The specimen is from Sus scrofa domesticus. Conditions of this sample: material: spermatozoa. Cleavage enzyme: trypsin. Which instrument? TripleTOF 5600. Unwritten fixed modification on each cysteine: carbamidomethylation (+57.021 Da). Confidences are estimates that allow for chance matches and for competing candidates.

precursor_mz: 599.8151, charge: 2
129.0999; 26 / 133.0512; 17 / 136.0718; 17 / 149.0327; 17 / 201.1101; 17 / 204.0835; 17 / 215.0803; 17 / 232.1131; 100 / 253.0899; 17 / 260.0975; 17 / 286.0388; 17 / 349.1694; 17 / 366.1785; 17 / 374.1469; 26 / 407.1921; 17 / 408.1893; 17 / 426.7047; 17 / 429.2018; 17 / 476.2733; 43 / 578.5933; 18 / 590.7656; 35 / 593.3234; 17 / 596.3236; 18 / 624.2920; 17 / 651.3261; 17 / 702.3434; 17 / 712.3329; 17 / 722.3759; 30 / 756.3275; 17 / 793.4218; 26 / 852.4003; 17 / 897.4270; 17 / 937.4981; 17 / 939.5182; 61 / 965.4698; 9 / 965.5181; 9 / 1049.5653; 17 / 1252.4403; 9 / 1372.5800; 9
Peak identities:
m/z 476.2733: y4
m/z 939.5182: y8
m/z 374.1469: b3 +CVN
m/z 624.2920: b5 +LH
m/z 852.4003: b7 +VE
m/z 426.7047: b7^2
m/z 965.4698: b8 +I
m/z 232.1131: a2
m/z 366.1785: HVE internal
What it could be:
1) CVNLHVEISK [confident, 99%]
Mods: only the fixed ones; Chemical formula: C51H87N15O16S; Calculated monoisotopic mass: 1197.6176 Da; Explained intensity: 36%; Cleavages seen: 6 of 9; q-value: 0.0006; Source protein: F-actin-capping protein subunit alpha (CAPZA3, A0A8D0M9B4); Neutral mass: 1197.616 Da; Residues whose order the peaks leave open: C1-V2, L4-H5, S9-K10